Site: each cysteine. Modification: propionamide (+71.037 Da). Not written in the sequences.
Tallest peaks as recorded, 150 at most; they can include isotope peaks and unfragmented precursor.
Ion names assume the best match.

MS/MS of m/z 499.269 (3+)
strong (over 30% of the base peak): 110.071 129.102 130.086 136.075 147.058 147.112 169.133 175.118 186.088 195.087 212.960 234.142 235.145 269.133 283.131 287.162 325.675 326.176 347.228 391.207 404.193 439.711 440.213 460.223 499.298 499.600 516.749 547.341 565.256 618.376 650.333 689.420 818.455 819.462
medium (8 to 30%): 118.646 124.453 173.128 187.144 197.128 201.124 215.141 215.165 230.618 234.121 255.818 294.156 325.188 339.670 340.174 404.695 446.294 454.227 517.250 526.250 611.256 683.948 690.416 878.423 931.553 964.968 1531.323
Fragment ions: 110.071 (imm(H)); 129.102 (y1-H2O); 130.086 (y1-NH3); 147.112 (y1); 169.133 (a2); 173.128 (internal TV-CO); 195.087 (internal GH); 197.128 (b2); 201.124 (internal TV); 215.141 (y4-NH3^2+); 234.142 (y2); 235.145 (y2 M+1); 283.131 (b5^2+); 294.156 (internal VGH); 339.670 (b6^2+); 347.228 (y3); 391.207 (b4); 404.193 (b7^2+); 404.695 (b7^2+ M+1); 439.711 (b8^2+); 440.213 (b8^2+ M+1); 446.294 (y4); 516.749 (b10-H2O^2+); 517.250 (b10-H2O^2+ M+1); 547.341 (y5); 565.256 (b5); 618.376 (y6); 650.333 (y12^2+); 689.420 (y7); 818.455 (y8); 819.462 (y8 M+1); 878.423 (b8); 931.553 (y9)
Proposed peptides:
1) PVGHCLEAATVLSK	0.99
PTMs: only the fixed ones
Chemical formula: C65H110N18O20S
Theoretical neutral mass: 1494.7864 Da
Bond coverage: 11 of 13
Source protein: Pyruvate dehydrogenase E1 component subunit beta, mitochondrial (PDHB, P11966)
Observed mass: 1494.785 Da

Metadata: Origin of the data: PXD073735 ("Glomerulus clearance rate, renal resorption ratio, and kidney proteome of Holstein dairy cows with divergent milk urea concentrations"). The sample originates from Bos taurus. Sample conditions: strain: German Holstein; material: kidney cortex and medulla; medium: total mixed ration, 15% crude protein. For digestion, trypsin was used. Data acquired on Q Exactive HF.